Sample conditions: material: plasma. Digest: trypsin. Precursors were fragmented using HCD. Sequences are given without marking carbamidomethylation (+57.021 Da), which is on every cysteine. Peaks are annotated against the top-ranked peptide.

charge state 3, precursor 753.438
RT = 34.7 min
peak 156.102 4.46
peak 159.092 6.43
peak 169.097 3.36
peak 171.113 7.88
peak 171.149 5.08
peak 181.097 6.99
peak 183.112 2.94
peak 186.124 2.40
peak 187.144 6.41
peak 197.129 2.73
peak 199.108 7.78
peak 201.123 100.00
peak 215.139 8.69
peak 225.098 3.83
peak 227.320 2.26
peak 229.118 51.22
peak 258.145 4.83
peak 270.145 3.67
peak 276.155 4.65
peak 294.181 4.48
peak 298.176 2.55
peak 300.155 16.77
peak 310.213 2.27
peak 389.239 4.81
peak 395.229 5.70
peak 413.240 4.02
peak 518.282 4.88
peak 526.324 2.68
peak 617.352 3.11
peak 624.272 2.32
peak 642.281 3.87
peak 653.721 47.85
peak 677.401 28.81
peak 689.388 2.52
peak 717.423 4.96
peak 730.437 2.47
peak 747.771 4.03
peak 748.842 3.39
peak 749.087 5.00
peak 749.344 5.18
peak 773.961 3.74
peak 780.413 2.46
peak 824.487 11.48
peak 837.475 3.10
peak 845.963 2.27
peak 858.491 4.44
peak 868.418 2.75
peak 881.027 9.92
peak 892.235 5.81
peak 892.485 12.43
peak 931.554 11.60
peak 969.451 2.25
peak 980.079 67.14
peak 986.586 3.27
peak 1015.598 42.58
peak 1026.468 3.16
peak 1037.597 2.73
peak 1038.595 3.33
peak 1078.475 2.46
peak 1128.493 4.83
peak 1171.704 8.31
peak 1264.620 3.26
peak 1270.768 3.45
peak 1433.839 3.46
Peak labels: {"169.097": "int AP", "171.113": "int PT-CO", "181.097": "int PT-H2O", "186.124": "int GK", "187.144": "int TL-CO", "197.129": "int TL-H2O", "199.108": "int PT", "201.123": "a2", "215.139": "int TL", "229.118": "b2", "258.145": "y2-H2O", "270.145": "int APT", "276.155": "y2", "300.155": "b3", "389.239": "y3", "413.240": "int PTLT", "518.282": "y4", "526.324": "int PTLTL", "617.352": "y5", "653.721": "y17^3", "677.401": "y18^3", "689.388": "int PTLTLY", "717.423": "y12^2", "730.437": "y6", "773.961": "y13^2", "824.487": "y14^2", "858.491": "y7", "881.027": "y15^2", "931.554": "y16^2", "980.079": "y17^2", "986.586": "y8", "1015.598": "y18^2", "1171.704": "y10", "1270.768": "y11", "1433.839": "y12"}
Putative peptide: DIAPTLTLYVGKKQLVEIEK
Confidence: 0.99
Molecular formula: C104H176N24O31
Monoisotopic mass: 2257.2933 Da
Share of listed intensity explained: 81%
Neutral mass: 2257.292 Da
Residues the ladder does not order: D1-I2, G11-K12, E19-K20